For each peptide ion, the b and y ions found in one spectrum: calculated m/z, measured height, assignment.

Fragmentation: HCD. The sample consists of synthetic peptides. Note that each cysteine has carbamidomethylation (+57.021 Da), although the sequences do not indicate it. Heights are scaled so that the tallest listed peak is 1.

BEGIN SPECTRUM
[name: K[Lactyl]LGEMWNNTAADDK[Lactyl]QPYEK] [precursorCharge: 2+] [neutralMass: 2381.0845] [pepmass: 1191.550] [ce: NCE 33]
| Ion m/z | RA | Annotation |
| :--- | :--- | :--- |
| 147.1128 | 0.05 | y1 |
| 276.1554 | 0.15 | y2 |
| 314.2074 | 0.23 | b2 |
| 371.2289 | 0.23 | b3 |
| 439.2187 | 0.06 | y3 |
| 500.2715 | 0.16 | b4 |
| 536.2715 | 1.00 | y4 |
| 664.3301 | 0.05 | y5 |
| 864.4462 | 0.09 | y6 |
| 979.4731 | 0.20 | y7 |
| 1094.5000 | 0.15 | y8 |
| 1165.5371 | 0.21 | y9 |
| 1236.5742 | 0.20 | y10 |
| 1337.6219 | 0.14 | y11 |
| 1451.6649 | 0.10 | y12 |
| 1565.7078 | 0.13 | y13 |
| 1751.7871 | 0.08 | y14 |
END SPECTRUM

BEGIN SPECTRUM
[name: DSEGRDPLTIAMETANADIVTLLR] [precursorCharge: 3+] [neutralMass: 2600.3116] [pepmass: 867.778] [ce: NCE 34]
| Ion m/z | RA | Annotation |
| :--- | :--- | :--- |
| 175.1190 | 0.25 | y1 |
| 203.0663 | 0.04 | b2 |
| 288.2030 | 0.13 | y2 |
| 330.6328 | 0.01 | b6^2 |
| 332.1089 | 0.01 | b3 |
| 379.1592 | 0.02 | b7^2 |
| 401.2871 | 0.11 | y3 |
| 435.7012 | 0.04 | b8^2 |
| 486.2251 | 0.22 | b9^2 |
| 502.3347 | 0.35 | y4 |
| 542.7671 | 0.15 | b10^2 |
| 545.2314 | 0.10 | b5 |
| 578.2856 | 0.24 | b11^2 |
| 601.4032 | 0.38 | y5 |
| 643.8059 | 0.02 | b12^2 |
| 660.2584 | 0.27 | b6 |
| 708.3272 | 0.01 | b13^2 |
| 714.4872 | 0.56 | y6 |
| 757.3111 | 0.03 | b7 |
| 758.8510 | 0.02 | b14^2 |
| 829.5142 | 0.66 | y7 |
| 870.3952 | 0.35 | b8 |
| 886.9096 | 0.04 | b17^2 |
| 900.5513 | 0.44 | y8 |
| 971.4429 | 0.72 | b9 |
| 1014.5942 | 1.00 | y9 |
| 1084.5270 | 0.51 | b10 |
| 1085.6313 | 0.62 | y10 |
| 1155.5641 | 0.78 | b11 |
| 1157.5652 | 0.15 | b22^2 |
| 1186.6790 | 0.68 | y11 |
| 1286.6045 | 0.23 | b12 |
| 1315.7216 | 0.38 | y12 |
| 1415.6471 | 0.14 | b13 |
| 1446.7621 | 0.23 | y13 |
| 1516.6948 | 0.02 | b14 |
| 1517.7992 | 0.10 | y14 |
| 1587.7319 | 0.02 | b15 |
END SPECTRUM

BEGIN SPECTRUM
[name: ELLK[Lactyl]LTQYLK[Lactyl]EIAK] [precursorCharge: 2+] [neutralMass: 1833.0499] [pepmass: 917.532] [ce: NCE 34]
| Ion m/z | RA | Annotation |
| :--- | :--- | :--- |
| 147.1128 | 0.27 | y1 |
| 218.1499 | 0.25 | y2 |
| 243.1339 | 0.73 | b2 |
| 331.2340 | 0.22 | y3 |
| 356.2180 | 0.24 | b3 |
| 460.2766 | 0.25 | y4 |
| 556.3341 | 0.28 | b4 |
| 660.3926 | 0.42 | y5 |
| 669.4182 | 0.05 | b5 |
| 773.4767 | 0.33 | y6 |
| 936.5400 | 0.37 | y7 |
| 1061.5878 | 0.05 | b8 |
| 1064.5986 | 0.27 | y8 |
| 1165.6464 | 1.00 | y9 |
| 1278.7303 | 0.77 | y10 |
| 1478.8464 | 0.24 | y11 |
END SPECTRUM

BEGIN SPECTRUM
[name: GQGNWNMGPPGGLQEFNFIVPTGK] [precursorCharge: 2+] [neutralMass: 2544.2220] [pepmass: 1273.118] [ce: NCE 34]
| Ion m/z | RA | Annotation |
| :--- | :--- | :--- |
| 147.1128 | 0.05 | y1 |
| 186.0873 | 0.05 | b2 |
| 204.1343 | 0.23 | y2 |
| 243.1088 | 0.02 | b3 |
| 305.1819 | 0.12 | y3 |
| 357.1517 | 0.02 | b4 |
| 402.2347 | 1.00 | y4 |
| 501.3031 | 0.18 | y5 |
| 543.2310 | 0.04 | b5 |
| 614.3872 | 0.03 | y6 |
| 761.4556 | 0.04 | y7 |
| 788.3145 | 0.03 | b7 |
| 845.3359 | 0.03 | b8 |
| 850.9540 | 0.03 | y16^2 |
| 875.4985 | 0.03 | y8 |
| 1022.5670 | 0.02 | y9 |
| 1151.6095 | 0.02 | y10 |
| 1603.8479 | 0.03 | y15 |
| 1700.9006 | 0.09 | y16 |
| 1757.9221 | 0.04 | y17 |
END SPECTRUM

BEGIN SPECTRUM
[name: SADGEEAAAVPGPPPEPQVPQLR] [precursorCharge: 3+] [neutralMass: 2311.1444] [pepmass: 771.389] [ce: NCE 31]
| Ion m/z | RA | Annotation |
| :--- | :--- | :--- |
| 175.1190 | 0.23 | y1 |
| 257.1608 | 0.08 | y4^2 |
| 274.1034 | 0.14 | b3 |
| 288.2030 | 0.08 | y2 |
| 331.1248 | 0.08 | b4 |
| 416.2616 | 0.03 | y3 |
| 419.2507 | 0.12 | y7^2 |
| 460.1674 | 0.04 | b5 |
| 513.3143 | 0.31 | y4 |
| 532.2984 | 0.10 | y9^2 |
| 580.8248 | 0.67 | y10^2 |
| 589.2100 | 0.04 | b6 |
| 612.3828 | 0.10 | y5 |
| 629.3511 | 1.00 | y11^2 |
| 657.8619 | 0.04 | y12^2 |
| 660.2471 | 0.09 | b7 |
| 706.3882 | 0.36 | y13^2 |
| 731.2842 | 0.15 | b8 |
| 740.4413 | 0.01 | y6 |
| 755.9225 | 0.25 | y14^2 |
| 802.3214 | 0.22 | b9 |
| 837.4941 | 0.59 | y7 |
| 901.3898 | 0.19 | b10 |
| 966.5367 | 0.01 | y8 |
| 998.4425 | 0.02 | b11 |
| 1055.4640 | 0.13 | b12 |
| 1063.5895 | 0.36 | y9 |
| 1160.6422 | 0.35 | y10 |
| 1257.6949 | 0.02 | y11 |
| 1314.7164 | 0.04 | y12 |
| 1411.7692 | 0.14 | y13 |
END SPECTRUM

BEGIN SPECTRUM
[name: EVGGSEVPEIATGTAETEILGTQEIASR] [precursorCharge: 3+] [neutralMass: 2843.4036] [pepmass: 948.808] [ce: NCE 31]
| Ion m/z | RA | Annotation |
| :--- | :--- | :--- |
| 175.1190 | 0.41 | y1 |
| 229.1183 | 0.69 | b2 |
| 262.1510 | 0.14 | y2 |
| 286.1397 | 0.18 | b3 |
| 333.1881 | 0.30 | y3 |
| 343.1612 | 0.27 | b4 |
| 431.2249 | 0.05 | y8^2 |
| 446.2722 | 0.27 | y4 |
| 575.3148 | 0.81 | y5 |
| 658.3043 | 0.27 | b7 |
| 703.3734 | 0.89 | y6 |
| 723.8754 | 0.04 | y13^2 |
| 804.4210 | 0.29 | y7 |
| 861.4424 | 1.00 | y8 |
| 884.3996 | 0.05 | b9 |
| 974.5266 | 0.30 | y9 |
| 997.4836 | 0.19 | b10 |
| 1068.5208 | 0.10 | b11 |
| 1087.6106 | 0.23 | y10 |
| 1094.0605 | 0.06 | y21^2 |
| 1208.1161 | 0.08 | y23^2 |
| 1226.5900 | 0.12 | b13 |
| 1251.6321 | 0.21 | y24^2 |
| 1317.7009 | 0.15 | y12 |
| 1327.6376 | 0.11 | b14 |
| 1446.7434 | 0.03 | y13 |
| 1618.8282 | 0.03 | y15 |
END SPECTRUM

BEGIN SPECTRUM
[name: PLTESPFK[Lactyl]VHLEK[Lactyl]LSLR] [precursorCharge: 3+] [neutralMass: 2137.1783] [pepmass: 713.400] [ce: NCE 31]
| Ion m/z | RA | Annotation |
| :--- | :--- | :--- |
| 175.1190 | 0.22 | y1 |
| 211.1441 | 1.00 | b2 |
| 288.2030 | 0.10 | y2 |
| 312.1918 | 0.35 | b3 |
| 344.7213 | 0.02 | y5^2 |
| 375.2350 | 0.19 | y3 |
| 441.2344 | 0.12 | b4 |
| 488.3191 | 0.15 | y4 |
| 528.2664 | 0.06 | b5 |
| 534.3140 | 0.20 | y8^2 |
| 536.2897 | 0.04 | b9^2 |
| 583.8482 | 0.08 | y9^2 |
| 661.3611 | 0.02 | b11^2 |
| 683.9062 | 0.14 | y10^2 |
| 688.4352 | 0.13 | y5 |
| 757.4405 | 0.16 | y11^2 |
| 772.3876 | 0.06 | b7 |
| 805.9669 | 1.00 | y12^2 |
| 817.4778 | 0.42 | y6 |
| 849.4828 | 0.57 | y13^2 |
| 882.4825 | 0.02 | b14^2 |
| 914.0042 | 0.20 | y14^2 |
| 930.5618 | 0.28 | y7 |
| 964.5280 | 0.96 | y15^2 |
| 1021.0701 | 0.26 | y16^2 |
| 1067.6207 | 0.51 | y8 |
| 1071.5721 | 0.05 | b9 |
| 1166.6892 | 0.23 | y9 |
| 1366.8053 | 0.02 | y10 |
| 1610.9265 | 0.04 | y12 |
END SPECTRUM

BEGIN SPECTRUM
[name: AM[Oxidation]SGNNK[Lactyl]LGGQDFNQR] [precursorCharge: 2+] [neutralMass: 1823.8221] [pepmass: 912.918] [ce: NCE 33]
| Ion m/z | RA | Annotation |
| :--- | :--- | :--- |
| 175.1190 | 0.47 | y1 |
| 219.0798 | 0.06 | b2 |
| 417.2205 | 0.06 | y3 |
| 461.2123 | 0.11 | y8^2 |
| 564.2889 | 0.13 | y4 |
| 679.3158 | 0.10 | y5 |
| 864.3959 | 0.10 | y7 |
| 877.3997 | 1.00 | y15^2 |
| 921.4173 | 0.42 | y8 |
| 1034.5013 | 0.23 | y9 |
| 1234.6174 | 0.11 | y10 |
END SPECTRUM

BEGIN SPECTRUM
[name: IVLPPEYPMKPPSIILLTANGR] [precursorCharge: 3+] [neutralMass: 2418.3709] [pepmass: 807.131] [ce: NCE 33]
| Ion m/z | RA | Annotation |
| :--- | :--- | :--- |
| 175.1190 | 0.15 | y1 |
| 213.1598 | 0.76 | b2 |
| 232.1404 | 0.02 | y2 |
| 326.2438 | 0.05 | b3 |
| 346.1833 | 0.07 | y3 |
| 417.2205 | 0.09 | y4 |
| 423.2966 | 0.03 | b4 |
| 518.2681 | 0.37 | y5 |
| 626.3746 | 0.55 | y12^2 |
| 631.3522 | 0.43 | y6 |
| 633.3517 | 0.03 | b11^2 |
| 744.4363 | 0.47 | y7 |
| 804.4687 | 0.13 | y15^2 |
| 857.5203 | 0.27 | y8 |
| 886.0004 | 0.09 | y16^2 |
| 970.6044 | 0.07 | y9 |
| 999.0480 | 0.32 | y18^2 |
| 1047.5745 | 0.69 | y19^2 |
| 1057.6365 | 0.09 | y10 |
| 1104.1165 | 0.08 | y20^2 |
| 1154.6892 | 0.21 | y11 |
| 1251.7419 | 1.00 | y12 |
| 1379.8369 | 0.05 | y13 |
| 1607.9302 | 0.20 | y15 |
END SPECTRUM

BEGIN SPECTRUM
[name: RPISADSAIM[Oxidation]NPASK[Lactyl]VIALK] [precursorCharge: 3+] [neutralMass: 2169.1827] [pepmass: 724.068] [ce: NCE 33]
| Ion m/z | RA | Annotation |
| :--- | :--- | :--- |
| 147.1128 | 0.37 | y1 |
| 254.1611 | 0.04 | b2 |
| 260.1969 | 0.35 | y2 |
| 331.2340 | 0.25 | y3 |
| 364.1903 | 0.09 | b7^2 |
| 399.7089 | 0.06 | b8^2 |
| 444.3181 | 0.16 | y4 |
| 456.2509 | 0.09 | b9^2 |
| 499.8159 | 0.27 | y9^2 |
| 525.3143 | 0.04 | b5 |
| 529.7686 | 0.10 | b10^2 |
| 543.3865 | 0.12 | y5 |
| 586.7900 | 0.03 | b11^2 |
| 640.3413 | 0.18 | b6 |
| 727.3734 | 0.17 | b7 |
| 743.5026 | 0.09 | y6 |
| 798.4105 | 1.00 | b8 |
| 830.5346 | 0.28 | y7 |
| 901.5717 | 0.10 | y8 |
| 911.4945 | 0.52 | b9 |
| 998.6245 | 0.58 | y9 |
| 1058.5299 | 0.09 | b10 |
| 1112.6674 | 0.20 | y10 |
| 1172.5729 | 0.12 | b11 |
| 1259.7028 | 0.06 | y11 |
END SPECTRUM

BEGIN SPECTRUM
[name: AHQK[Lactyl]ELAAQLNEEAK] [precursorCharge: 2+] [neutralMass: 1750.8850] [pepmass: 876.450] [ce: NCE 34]
| Ion m/z | RA | Annotation |
| :--- | :--- | :--- |
| 147.1128 | 0.12 | y1 |
| 209.1033 | 1.00 | b2 |
| 218.1499 | 0.24 | y2 |
| 337.1619 | 0.49 | b3 |
| 347.1925 | 0.09 | y3 |
| 425.7245 | 0.05 | b7^2 |
| 461.2431 | 0.07 | b8^2 |
| 476.2351 | 0.13 | y4 |
| 537.2780 | 0.20 | b4 |
| 581.8144 | 0.04 | b10^2 |
| 590.2780 | 0.21 | y5 |
| 666.3206 | 0.22 | b5 |
| 703.3572 | 0.24 | b12^2 |
| 703.3621 | 0.24 | y6 |
| 772.4017 | 0.02 | y13^2 |
| 779.4046 | 0.19 | b6 |
| 831.4207 | 0.11 | y7 |
| 840.9312 | 0.14 | y14^2 |
| 850.4418 | 0.28 | b7 |
| 902.4578 | 0.29 | y8 |
| 921.4789 | 0.12 | b8 |
| 973.4949 | 0.30 | y9 |
| 1049.5375 | 0.15 | b9 |
| 1086.5790 | 0.21 | y10 |
| 1162.6215 | 0.07 | b10 |
| 1215.6216 | 0.22 | y11 |
| 1405.7070 | 0.02 | b12 |
| 1415.7377 | 0.24 | y12 |
| 1534.7496 | 0.03 | b13 |
| 1543.7963 | 0.17 | y13 |
END SPECTRUM